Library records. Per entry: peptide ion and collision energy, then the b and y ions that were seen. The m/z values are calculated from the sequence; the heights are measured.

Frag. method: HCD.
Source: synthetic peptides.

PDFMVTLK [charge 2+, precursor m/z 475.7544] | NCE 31
147.113,59 <y1>
213.087,75 <b2>
260.197,29 <y2>
360.155,38 <b3>
361.245,58 <y3>
460.313,30 <y4>
491.196,12 <b4>
590.264,20 <b5>
591.353,32 <y5>
738.422,71 <y6>
853.449,100 <y7>

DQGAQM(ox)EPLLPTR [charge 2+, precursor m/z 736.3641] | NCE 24
175.119,2 <y1>
244.093,13 <b2>
276.167,2 <y2>
301.114,12 <b3>
372.151,9 <b4>
373.219,100 <y3>
486.303,13 <y4>
500.210,5 <b5>
550.792,7 <y9++>
586.311,2 <y10++>
599.388,1 <y5>
614.821,8 <y11++>
647.245,5 <b6>
678.851,3 <y12++>
696.440,35 <y6>
776.288,10 <b7>
825.483,14 <y7>
972.518,16 <y8>
986.425,6 <b9>
1099.509,27 <b10>
1100.577,9 <y9>
1171.614,3 <y10>
1228.635,13 <y11>

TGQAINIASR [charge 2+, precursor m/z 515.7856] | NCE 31
159.076,19 <b2>
175.119,8 <y1>
262.151,10 <y2>
287.135,39 <b3>
333.188,31 <y3>
337.203,1 <y6++>
358.172,27 <b4>
436.751,3 <y8++>
446.272,16 <y4>
471.256,4 <b5>
560.315,81 <y5>
585.299,2 <b6>
673.399,69 <y6>
698.383,2 <b7>
744.436,100 <y7>
856.452,2 <b9>
872.495,11 <y8>
929.516,7 <y9>

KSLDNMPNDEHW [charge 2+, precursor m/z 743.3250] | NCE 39
205.097,9 <y1>
216.134,12 <b2>
329.218,12 <b3>
342.156,100 <y2>
399.164,1 <y6++>
444.245,21 <b4>
471.199,15 <y3>
558.288,6 <b5>
586.226,8 <y4>
689.329,15 <b6>
700.269,6 <y5>
797.321,41 <y6>
900.424,2 <b8>
928.362,4 <y7>
1015.451,5 <b9>
1042.405,3 <y8>
1144.494,4 <b10>
1157.432,2 <y9>
1270.516,1 <y10>

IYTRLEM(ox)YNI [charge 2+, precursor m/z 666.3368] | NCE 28
132.102,15 <y1>
246.145,43 <y2>
277.155,40 <b2>
378.202,6 <b3>
388.719,3 <b6++>
409.208,9 <y3>
462.236,43 <b7++>
534.303,23 <b4>
543.768,12 <b8++>
556.244,3 <y4>
647.388,9 <b5>
776.430,62 <b6>
923.466,100 <b7>
954.471,6 <y7>
1055.519,40 <y8>
1086.529,67 <b8>
1200.572,40 <b9>
1218.582,19 <y9>

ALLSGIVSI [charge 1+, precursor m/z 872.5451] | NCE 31
185.128,23 <b2>
219.134,13 <y2>
298.213,18 <b3>
318.202,10 <y3>
385.245,17 <b4>
442.266,100 <b5>
555.350,50 <b6>
654.419,15 <b7>

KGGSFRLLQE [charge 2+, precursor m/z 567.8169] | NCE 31
148.060,7 <y1>
186.124,7 <b2>
276.119,9 <y2>
430.261,7 <b8++>
477.246,3 <b5>
494.290,34 <b9++>
633.347,3 <b6>
658.388,7 <y5>
746.431,3 <b7>
805.457,6 <y6>
859.515,19 <b8>
892.489,7 <y7>
949.510,21 <y8>
1006.532,100 <y9>

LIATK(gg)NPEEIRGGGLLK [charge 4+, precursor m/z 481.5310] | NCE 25
147.113,5 <y1>
227.175,20 <b2>
260.197,2 <y2>
298.213,2 <b3>
378.224,1 <b6++>
390.228,28 <y11+++>
407.269,7 <y8++>
471.790,9 <y9++>
508.955,12 <y13+++>
536.311,6 <y10++>
542.637,22 <y14+++>
555.309,2 <b15+++>
566.316,100 <y15+++>
584.838,78 <y11++>
604.011,17 <y16+++>
641.398,2 <b5>
641.859,26 <y12++>
690.386,2 <b11++>
755.441,3 <b6>
762.928,11 <y13++>
775.918,2 <b14++>
813.452,3 <y14++>
848.971,2 <y15++>

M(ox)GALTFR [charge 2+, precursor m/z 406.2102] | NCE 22
175.119,8 <y1>
205.064,46 <b2>
268.663,5 <y4++>
276.101,49 <b3>
322.187,28 <y2>
389.185,8 <b4>
423.235,77 <y3>
536.319,100 <y4>
607.356,38 <y5>
664.378,49 <y6>